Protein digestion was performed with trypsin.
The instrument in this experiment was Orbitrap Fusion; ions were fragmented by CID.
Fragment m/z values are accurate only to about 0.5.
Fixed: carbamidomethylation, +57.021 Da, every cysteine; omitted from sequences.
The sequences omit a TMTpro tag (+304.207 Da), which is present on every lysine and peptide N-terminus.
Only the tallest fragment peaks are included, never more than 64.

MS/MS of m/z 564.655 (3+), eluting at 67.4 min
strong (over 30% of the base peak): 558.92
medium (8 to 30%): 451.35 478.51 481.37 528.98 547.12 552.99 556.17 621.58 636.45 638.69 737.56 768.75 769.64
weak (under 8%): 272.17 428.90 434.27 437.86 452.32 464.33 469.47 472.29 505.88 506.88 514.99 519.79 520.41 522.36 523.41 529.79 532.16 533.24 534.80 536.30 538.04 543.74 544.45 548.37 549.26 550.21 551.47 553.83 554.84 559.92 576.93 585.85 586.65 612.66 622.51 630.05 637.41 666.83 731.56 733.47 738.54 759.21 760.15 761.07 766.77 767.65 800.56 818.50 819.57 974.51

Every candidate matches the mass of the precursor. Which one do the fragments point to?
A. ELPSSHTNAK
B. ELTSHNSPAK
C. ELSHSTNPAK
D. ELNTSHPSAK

A, sequence ELPSSHTNAK.

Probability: 99%
Interpreted peaks: y5^2 (437.86) | y1 (451.35) | y1 13C (452.32) | b6^2 (478.51) | y6^2 (481.37) | y2 (522.36) | y2 13C (523.41) | b7^2 (528.98) | precursor-H2O^3 (558.92) | b8^2 (585.85) | b9^2 (621.58) | y9^2 (630.05) | y3 (636.45) | y3 13C (637.41) | b4 (731.56) | y4 (737.56) | y4 13C (738.54) | b5 (818.50) | b5 13C (819.57)